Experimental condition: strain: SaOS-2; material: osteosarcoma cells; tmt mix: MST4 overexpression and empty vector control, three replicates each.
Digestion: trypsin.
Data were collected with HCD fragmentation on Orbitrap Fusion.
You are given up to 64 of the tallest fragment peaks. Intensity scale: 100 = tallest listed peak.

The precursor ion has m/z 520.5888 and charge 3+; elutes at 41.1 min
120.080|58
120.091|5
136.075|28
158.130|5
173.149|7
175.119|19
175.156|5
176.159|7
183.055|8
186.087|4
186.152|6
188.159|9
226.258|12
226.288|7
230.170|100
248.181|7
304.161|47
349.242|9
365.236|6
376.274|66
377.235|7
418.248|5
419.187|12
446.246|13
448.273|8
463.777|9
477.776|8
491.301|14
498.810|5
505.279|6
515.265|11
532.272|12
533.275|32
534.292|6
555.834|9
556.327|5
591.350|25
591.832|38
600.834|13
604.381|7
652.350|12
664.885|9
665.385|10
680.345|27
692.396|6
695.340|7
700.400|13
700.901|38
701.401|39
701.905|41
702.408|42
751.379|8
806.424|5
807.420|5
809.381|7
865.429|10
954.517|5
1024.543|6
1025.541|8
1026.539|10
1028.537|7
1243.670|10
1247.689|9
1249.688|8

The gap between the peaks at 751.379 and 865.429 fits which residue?
The separation is 114.050, consistent with asparagine (N) at residue mass 114.043.

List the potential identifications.
[TMT6plex]-SESFANYIDER (prob. 0.99)

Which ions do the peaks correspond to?
175.12 [y1]; 304.16 [y2]; 419.19 [y3]; 532.27 [y4]; 695.34 [y5]; 809.38 [y6]; 446.25 [b2]; 533.28 [b3]; 680.35 [b4]; 751.38 [b5]; 865.43 [b6]; 515.27 [b3-H2O]; 418.25 [a2]; 505.28 [a3]; 652.35 [a4]; 120.08 [immonium F]; 136.08 [immonium Y]; 230.17 [tag ion]

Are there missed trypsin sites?
Zero.